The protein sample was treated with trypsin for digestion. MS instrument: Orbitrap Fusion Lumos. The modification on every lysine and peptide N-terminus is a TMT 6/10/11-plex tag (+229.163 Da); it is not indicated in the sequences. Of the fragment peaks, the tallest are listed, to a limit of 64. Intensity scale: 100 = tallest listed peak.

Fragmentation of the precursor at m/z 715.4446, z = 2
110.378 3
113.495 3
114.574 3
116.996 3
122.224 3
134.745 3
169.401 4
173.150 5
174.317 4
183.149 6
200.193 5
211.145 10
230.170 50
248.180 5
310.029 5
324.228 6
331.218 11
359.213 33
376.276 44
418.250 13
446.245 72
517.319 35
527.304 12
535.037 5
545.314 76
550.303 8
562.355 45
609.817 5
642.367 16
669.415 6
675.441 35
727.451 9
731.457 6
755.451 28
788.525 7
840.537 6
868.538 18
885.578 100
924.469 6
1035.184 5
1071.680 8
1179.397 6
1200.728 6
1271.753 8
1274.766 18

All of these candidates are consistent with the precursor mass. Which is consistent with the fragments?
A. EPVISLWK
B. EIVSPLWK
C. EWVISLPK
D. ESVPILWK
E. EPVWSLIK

Candidate D, ESVPILWK.

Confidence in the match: 0.99
Fragment ions:
| m/z | ion |
|---|---|
| 183.149 | internal-PI-CO |
| 211.145 | internal-PI |
| 230.170 | whole tag |
| 324.228 | internal-PIL |
| 331.218 | a1 |
| 359.213 | b1 |
| 376.276 | y1 |
| 418.250 | a2 |
| 446.245 | b2 |
| 517.319 | a3 |
| 527.304 | b3-H2O |
| 545.314 | b3 |
| 562.355 | y2 |
| 642.367 | b4 |
| 675.441 | y3 |
| 755.451 | b5 |
| 788.525 | y4 |
| 840.537 | a6 |
| 868.538 | b6 |
| 885.578 | y5 |
| 1071.680 | y7 |